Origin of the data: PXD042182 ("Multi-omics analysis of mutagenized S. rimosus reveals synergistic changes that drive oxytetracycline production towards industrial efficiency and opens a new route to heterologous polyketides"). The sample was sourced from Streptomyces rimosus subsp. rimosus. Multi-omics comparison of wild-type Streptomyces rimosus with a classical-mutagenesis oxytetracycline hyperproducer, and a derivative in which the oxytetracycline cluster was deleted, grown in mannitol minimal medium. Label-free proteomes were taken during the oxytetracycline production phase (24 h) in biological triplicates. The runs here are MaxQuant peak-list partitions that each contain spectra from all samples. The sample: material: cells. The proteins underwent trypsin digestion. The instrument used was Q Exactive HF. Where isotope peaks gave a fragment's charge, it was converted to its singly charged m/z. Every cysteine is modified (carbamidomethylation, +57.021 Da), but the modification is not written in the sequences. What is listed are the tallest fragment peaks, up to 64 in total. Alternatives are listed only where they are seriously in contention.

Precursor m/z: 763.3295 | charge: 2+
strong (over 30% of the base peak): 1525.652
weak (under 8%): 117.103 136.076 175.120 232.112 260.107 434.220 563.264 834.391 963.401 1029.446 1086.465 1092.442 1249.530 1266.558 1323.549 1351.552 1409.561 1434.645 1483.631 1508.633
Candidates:
#1 VCYGPDRDECVR (prob. 0.90)
Monoisotopic mass: 1524.6449 Da | Mass error: -0.3 ppm | Matched intensity: 93% | Precursor neutral mass: 1524.644 Da | Stretches of unproven order: V1-C2, Y3-D6, R7-D8, C10-V11
Fragment annotation: 136.08 = Imm-Y, 175.12 = y1+, 232.11 = a2+, 260.11 = b2+, 434.22 = y3+, 563.26 = y4+, 834.39 = y6+, 963.40 = b8+, 1029.45 = y8-NH3+, 1086.47 = y9-NH3+, 1092.44 = b9+, 1249.53 = y10-NH3+, 1266.56 = y10+, 1323.55 = a11+, 1351.55 = b11+, 1409.56 = y11-NH3+, 1525.65 = precursor+